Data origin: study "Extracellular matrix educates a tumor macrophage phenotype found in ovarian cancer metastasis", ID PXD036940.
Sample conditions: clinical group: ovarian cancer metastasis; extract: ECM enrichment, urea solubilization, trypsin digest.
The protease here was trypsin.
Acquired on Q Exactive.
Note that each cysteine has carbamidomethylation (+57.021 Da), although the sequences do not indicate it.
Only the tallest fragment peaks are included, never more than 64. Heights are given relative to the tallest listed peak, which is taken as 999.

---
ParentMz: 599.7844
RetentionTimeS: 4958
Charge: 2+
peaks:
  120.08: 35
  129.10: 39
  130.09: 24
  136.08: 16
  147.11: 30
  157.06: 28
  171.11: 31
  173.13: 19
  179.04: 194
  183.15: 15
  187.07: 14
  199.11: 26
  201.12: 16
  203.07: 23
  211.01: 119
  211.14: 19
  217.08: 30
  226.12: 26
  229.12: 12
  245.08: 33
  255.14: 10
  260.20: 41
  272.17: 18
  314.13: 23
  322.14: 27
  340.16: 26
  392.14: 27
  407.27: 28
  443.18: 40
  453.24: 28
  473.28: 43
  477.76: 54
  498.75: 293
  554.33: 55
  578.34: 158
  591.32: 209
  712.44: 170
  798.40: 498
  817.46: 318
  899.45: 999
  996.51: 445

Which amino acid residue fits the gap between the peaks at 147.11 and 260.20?
Peak-to-peak difference 113.09; matches leucine or isoleucine (L/I), residue mass 113.08.

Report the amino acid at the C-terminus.
Lysine, K.

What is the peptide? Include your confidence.
SDPTDEFFLK
ID confidence: 99%

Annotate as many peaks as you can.
120.08 immonium F
129.10 y1-H2O
130.09 y1-NH3
147.11 y1
171.11 PT-CO internal
199.11 PT internal
203.07 b2
217.08 TD internal
245.08 DE internal
260.20 y2
314.13 DPT internal
392.14 DEF internal
407.27 y3
443.18 PTDE internal
498.75 y8++
554.33 y4
798.40 y6
899.45 y7
996.51 y8

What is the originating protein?
Collagen alpha-3(VI) chain (COL6A3, P12111), residues 1685 to 1694.